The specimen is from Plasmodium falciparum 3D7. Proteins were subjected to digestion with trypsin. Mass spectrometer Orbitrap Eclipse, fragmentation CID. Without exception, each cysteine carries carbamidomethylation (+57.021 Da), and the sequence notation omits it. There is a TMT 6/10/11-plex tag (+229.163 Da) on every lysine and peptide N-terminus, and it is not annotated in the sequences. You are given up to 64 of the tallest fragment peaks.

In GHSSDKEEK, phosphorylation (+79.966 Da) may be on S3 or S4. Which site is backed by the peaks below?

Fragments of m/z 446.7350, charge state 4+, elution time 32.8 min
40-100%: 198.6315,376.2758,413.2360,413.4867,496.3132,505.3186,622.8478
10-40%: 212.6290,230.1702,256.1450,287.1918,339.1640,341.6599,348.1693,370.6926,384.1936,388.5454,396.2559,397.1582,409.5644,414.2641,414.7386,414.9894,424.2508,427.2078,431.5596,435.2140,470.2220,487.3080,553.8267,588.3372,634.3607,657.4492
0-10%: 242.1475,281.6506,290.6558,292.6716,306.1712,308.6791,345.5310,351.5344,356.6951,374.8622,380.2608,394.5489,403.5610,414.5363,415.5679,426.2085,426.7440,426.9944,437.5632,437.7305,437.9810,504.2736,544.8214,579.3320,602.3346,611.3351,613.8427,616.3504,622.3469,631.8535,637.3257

What is seen for b3^2 at 256.1450 and y6^2 at 637.3257 fits S4 and does not fit S3. With the modification at S4, the peptide reads GHSS[Phospho]DKEEK.

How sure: 95%
Matched peaks: 212.63 is b2^2; 230.17 is cleaved tag; 256.15 is b3^2; 287.19 is b1; 290.66 is b4-H3PO4^2; 308.68 is y3-H2O^2; 348.17 is b5-H3PO4^2; 376.28 is y1; 384.19 is b6^3; 396.26 is a2; 397.16 is b5^2; 424.25 is b2; 427.21 is b7^3; 470.22 is b8^3; 487.31 is y2-H2O; 496.31 is y4^2; 505.32 is y2; 544.82 is y5-H2O^2; 553.83 is y5^2; 588.34 is y6-H3PO4^2; 602.33 is internal-DKE; 616.35 is y3-H2O; 631.85 is y7-H3PO4^2; 634.36 is y3; 637.33 is y6^2